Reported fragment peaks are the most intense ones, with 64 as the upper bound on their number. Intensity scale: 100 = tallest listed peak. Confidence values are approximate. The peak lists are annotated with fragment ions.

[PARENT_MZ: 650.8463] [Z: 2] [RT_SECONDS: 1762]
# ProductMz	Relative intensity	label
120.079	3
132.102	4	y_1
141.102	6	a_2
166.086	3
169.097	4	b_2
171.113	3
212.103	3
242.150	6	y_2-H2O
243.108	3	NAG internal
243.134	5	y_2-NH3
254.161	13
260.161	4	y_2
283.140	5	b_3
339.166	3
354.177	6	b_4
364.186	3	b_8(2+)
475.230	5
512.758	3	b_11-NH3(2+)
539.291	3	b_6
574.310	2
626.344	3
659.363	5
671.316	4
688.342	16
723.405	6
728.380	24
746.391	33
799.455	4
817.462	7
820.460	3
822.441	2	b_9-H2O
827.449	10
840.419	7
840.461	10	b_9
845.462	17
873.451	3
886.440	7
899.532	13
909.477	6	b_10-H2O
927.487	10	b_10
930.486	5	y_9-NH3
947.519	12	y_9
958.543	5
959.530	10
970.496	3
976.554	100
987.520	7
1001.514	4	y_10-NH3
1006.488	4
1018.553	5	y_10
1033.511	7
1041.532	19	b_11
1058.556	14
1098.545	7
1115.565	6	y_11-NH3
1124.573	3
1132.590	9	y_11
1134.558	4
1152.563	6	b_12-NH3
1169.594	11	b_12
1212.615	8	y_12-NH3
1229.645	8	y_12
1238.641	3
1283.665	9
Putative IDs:
1. APNAGKSTLSNQL (prob. 99%)
Theoretical neutral mass: 1299.6783 Da | Error: -0.2 ppm | Explained intensity: 32%

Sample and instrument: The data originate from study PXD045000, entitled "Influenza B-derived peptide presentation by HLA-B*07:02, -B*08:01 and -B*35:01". The specimen is from Homo sapiens. Recorded for this sample: strain: C1R.B*07:02; material: B-lymphoblastoid cells; genotype: transfected with HLA-B*07:02; treatment: uninfected; extract: HLA class I peptides immunopurified with W6/32 antibody; fraction: pool 1. The workflow contained no protease digestion step. Data acquired on Q Exactive.